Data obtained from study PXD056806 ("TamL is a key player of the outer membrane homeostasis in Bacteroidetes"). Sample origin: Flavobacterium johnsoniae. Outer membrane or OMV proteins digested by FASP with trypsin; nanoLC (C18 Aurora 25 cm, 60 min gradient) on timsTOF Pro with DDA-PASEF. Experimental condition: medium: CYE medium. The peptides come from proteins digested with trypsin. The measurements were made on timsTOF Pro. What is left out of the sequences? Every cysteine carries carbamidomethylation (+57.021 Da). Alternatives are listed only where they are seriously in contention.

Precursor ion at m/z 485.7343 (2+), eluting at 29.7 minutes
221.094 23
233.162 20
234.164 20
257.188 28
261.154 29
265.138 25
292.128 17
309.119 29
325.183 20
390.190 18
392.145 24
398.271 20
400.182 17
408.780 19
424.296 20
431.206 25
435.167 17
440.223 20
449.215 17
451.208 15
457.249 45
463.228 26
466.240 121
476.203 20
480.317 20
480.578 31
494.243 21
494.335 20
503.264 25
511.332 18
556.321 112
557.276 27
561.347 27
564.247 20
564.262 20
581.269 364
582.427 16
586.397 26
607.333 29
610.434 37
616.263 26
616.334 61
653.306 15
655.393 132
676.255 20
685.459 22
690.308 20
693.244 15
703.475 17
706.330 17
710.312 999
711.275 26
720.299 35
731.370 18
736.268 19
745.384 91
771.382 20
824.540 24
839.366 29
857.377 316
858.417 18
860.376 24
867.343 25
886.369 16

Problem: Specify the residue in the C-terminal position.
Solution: Residue: arginine (R).

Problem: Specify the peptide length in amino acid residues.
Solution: Residue count: 7.

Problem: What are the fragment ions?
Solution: 466.24 -> y3, 581.27 -> y4, 710.31 -> y5, 857.38 -> y6, 449.22 -> y3-NH3, 564.25 -> y4-NH3, 839.37 -> y6-H2O, 616.26 -> b5-NH3, 233.16 -> a2, 292.13 -> internal QY, 392.15 -> internal FED

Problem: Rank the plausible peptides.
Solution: LFEDQYR - firm

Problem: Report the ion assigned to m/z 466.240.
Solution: The peak at m/z 466.240 is the ion y3, which here means the last 3 residues (QYR), charge 1+.